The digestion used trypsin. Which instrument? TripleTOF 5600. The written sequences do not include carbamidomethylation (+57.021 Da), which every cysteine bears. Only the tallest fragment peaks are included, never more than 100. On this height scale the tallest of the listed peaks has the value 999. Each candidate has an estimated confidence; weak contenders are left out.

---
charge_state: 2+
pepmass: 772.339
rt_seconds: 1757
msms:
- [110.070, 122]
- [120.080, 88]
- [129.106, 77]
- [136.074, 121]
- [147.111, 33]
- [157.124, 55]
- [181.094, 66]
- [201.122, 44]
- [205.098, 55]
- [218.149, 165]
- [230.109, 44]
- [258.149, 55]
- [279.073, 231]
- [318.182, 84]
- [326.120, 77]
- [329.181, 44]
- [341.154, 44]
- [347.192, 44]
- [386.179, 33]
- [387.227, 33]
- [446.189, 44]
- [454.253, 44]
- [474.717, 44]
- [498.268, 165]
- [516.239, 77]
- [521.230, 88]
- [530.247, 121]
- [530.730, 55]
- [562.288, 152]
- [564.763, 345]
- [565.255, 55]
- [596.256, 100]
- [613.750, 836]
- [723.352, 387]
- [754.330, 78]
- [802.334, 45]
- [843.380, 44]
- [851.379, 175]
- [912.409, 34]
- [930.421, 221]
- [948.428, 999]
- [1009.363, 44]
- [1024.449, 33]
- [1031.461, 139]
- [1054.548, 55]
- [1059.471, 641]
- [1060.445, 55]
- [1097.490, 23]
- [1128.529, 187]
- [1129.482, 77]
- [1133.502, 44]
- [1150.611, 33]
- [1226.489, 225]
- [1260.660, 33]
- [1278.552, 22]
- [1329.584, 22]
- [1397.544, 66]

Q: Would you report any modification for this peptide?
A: Yes (phosphorylation on T5).

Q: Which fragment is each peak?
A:
m/z 147.111: y1 +K
m/z 218.149: y2 +A
m/z 347.192: y3 +E
m/z 562.288: y5 +NT
m/z 851.379: y8 +SSD
m/z 948.428: y9 +P
m/z 474.717: y9^2+
m/z 1226.489: y11 +PT(ph)
m/z 613.750: y11^2+
m/z 205.098: b2 +FG
m/z 318.182: b3 +L
m/z 596.256: b5 +PT(ph)
m/z 1397.544: b13
m/z 201.122: y2-17
m/z 329.181: y3-18
m/z 930.421: y9-18
m/z 1031.461: y10-98
m/z 516.239: y10-98^2+
m/z 1128.529: y11-98
m/z 564.763: y11-98^2+
m/z 498.268: b5-98
m/z 723.352: prec-98^2+
m/z 279.073: internal PT(ph)
m/z 120.080: immonium F

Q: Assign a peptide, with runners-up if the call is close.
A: FGLPT(ph)PSSDNTEAK
Assignment confidence: 99%

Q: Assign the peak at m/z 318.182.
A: The ion b3 gives the peak at m/z 318.182; it corresponds to the first 3 residues (FGL), charge 1+.

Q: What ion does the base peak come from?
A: m/z 948.428 = y9; the last 9 residues (PSSDNTEAK), charge 1+.

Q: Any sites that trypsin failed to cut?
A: Missed cleavages: none.